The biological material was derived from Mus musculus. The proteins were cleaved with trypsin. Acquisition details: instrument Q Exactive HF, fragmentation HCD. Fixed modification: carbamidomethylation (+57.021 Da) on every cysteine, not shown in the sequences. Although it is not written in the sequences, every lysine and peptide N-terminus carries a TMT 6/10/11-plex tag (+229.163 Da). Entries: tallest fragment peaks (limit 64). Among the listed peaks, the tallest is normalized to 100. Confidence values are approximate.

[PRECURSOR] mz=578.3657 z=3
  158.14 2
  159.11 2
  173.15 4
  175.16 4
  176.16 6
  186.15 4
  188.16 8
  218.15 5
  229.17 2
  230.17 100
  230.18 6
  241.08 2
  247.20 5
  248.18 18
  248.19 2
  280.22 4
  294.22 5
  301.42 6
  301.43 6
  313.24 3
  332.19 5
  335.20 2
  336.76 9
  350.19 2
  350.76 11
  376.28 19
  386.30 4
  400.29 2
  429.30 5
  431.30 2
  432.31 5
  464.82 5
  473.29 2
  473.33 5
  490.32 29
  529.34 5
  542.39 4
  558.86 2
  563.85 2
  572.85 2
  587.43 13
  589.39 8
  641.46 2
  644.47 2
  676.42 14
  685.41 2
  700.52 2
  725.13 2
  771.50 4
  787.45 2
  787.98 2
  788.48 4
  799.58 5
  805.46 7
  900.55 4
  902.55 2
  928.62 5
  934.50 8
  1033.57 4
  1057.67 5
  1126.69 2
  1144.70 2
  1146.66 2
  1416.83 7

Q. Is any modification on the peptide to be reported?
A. No modification to report.

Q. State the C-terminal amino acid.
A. Lysine, written K.

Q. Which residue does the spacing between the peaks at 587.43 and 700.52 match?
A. Observed difference: 113.09. Matching residue: leucine or isoleucine (L/I). Residue mass: 113.08.

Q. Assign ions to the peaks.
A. 376.28 = y1 +K, 490.32 = y2 +N, 589.39 = y3 +V, 676.42 = y4 +S, 805.46 = y5 +E, 934.50 = y6 +E, 1033.57 = y7 +V, 1146.66 = y8 +L, 587.43 = b1 +K, 294.22 = b1++, 700.52 = b2 +L, 350.76 = b2++, 799.58 = b3 +V, 400.29 = b3++, 928.62 = b4 +E, 464.82 = b4++, 1057.67 = b5 +E, 529.34 = b5++, 1144.70 = b6 +S, 572.85 = b6++, 473.29 = y2-NH3, 787.45 = y5-H2O, 1126.69 = b6-H2O, 563.85 = b6-H2O++, 230.17 = cleaved tag

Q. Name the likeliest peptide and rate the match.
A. KLVEESVNK (prob. 0.99)

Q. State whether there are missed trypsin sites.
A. The sequence shows 1: after K1.